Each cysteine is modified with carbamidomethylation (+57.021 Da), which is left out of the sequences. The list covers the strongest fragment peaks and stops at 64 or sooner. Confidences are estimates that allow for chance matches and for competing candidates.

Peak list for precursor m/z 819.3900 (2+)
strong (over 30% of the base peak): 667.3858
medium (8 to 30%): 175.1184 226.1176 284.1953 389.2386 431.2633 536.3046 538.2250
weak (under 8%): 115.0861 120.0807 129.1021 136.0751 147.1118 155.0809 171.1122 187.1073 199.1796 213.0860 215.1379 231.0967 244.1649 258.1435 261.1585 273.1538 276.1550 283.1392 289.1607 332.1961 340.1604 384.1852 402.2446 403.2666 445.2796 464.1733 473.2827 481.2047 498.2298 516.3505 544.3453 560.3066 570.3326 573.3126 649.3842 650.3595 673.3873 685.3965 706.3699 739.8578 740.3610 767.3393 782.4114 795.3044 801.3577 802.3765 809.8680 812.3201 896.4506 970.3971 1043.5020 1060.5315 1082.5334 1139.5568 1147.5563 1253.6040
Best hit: TGPQNGWNDPPALNR picked at isotope +1, 90%
Elemental formula: C70H105N23O23 | Calculated mass: 1635.7754 Da | Matched intensity: 54% | Bonds covered: 12 of 14 | Source protein: Protein transport protein Sec31A (SEC31A, O94979) | Location: 989-1003 | Organism: Homo sapiens | Neutral mass: 1636.765 Da (M+1 peak) | Stretches of unproven order: T1-G2, P3-Q4
Labelled peaks:
internal GP 155.08
y1 175.12
internal DP 213.09
internal PQ 226.12
internal GPQ 283.14
y2 289.16
internal PQN 340.16
b4 384.19
y3 402.24
y4 473.28
b5-NH3 481.20
b5 498.23
b6-NH3 538.23
y5 570.33
y6-NH3 650.36
y6 667.39
y13++ 739.86
y13++ isotope 740.36
y7 782.41
y8 896.45
b9 970.40
y9 1082.53
y10 1139.56
y11 1253.60

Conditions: Organism: Homo sapiens. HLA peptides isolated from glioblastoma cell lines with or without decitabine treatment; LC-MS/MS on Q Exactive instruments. Sample details: material: glioblastoma cell line cells. Fragmented using HCD.